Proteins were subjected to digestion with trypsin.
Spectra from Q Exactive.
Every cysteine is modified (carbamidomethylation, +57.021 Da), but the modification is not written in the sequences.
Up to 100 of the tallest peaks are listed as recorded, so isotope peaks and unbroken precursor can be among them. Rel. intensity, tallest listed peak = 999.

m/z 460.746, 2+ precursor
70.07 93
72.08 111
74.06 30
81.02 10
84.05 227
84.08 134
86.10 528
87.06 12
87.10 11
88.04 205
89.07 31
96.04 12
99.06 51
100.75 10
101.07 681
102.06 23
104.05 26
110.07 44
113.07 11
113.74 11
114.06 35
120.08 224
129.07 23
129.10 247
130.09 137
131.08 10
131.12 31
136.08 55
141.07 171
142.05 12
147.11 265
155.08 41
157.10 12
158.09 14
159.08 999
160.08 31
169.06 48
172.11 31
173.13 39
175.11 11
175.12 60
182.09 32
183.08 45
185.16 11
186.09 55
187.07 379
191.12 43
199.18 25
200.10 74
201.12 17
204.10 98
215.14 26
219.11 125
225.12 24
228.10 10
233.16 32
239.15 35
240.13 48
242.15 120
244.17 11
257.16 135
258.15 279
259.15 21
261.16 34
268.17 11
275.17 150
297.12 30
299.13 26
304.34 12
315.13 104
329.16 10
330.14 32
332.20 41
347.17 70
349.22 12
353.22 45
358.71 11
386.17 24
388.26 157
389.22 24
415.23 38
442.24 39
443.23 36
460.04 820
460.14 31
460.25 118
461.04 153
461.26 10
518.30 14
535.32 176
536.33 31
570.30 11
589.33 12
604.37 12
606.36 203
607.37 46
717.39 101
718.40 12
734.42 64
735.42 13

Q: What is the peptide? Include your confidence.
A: DAQAFLQK
Est. probability: 0.99

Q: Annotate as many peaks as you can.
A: 84.05 imm. Q-17 | 84.08 imm. K-17 | 86.10 imm. L/I | 87.10 imm. L/I+i | 88.04 a1 | 101.07 imm. Q | 120.08 imm. F | 129.10 y1-18 | 130.09 y1-17 | 147.11 y1 | 159.08 a2 | 160.08 a2+i | 169.06 b2-18 | 172.11 int AQ-28 | 187.07 b2 | 191.12 int AF-28 | 200.10 int AQ | 219.11 int AF | 233.16 int FL-28 | 242.15 int LQ | 257.16 y2-18 | 258.15 y2-17 | 259.15 y2-17+i | 261.16 int FL | 268.17 y4^2 | 275.17 y2 | 297.12 b3-18 | 315.13 b3 | 332.20 int AFL | 347.17 int QAF | 386.17 b4 | 388.26 y3 | 389.22 int FLQ | 460.25 int QAFL | 461.26 int QAFL+i | 518.30 y4-17 | 535.32 y4 | 536.33 y4+i | 589.33 y5-17 | 606.36 y5 | 607.37 y5+i | 717.39 y6-17 | 718.40 y6-17+i | 734.42 y6 | 735.42 y6+i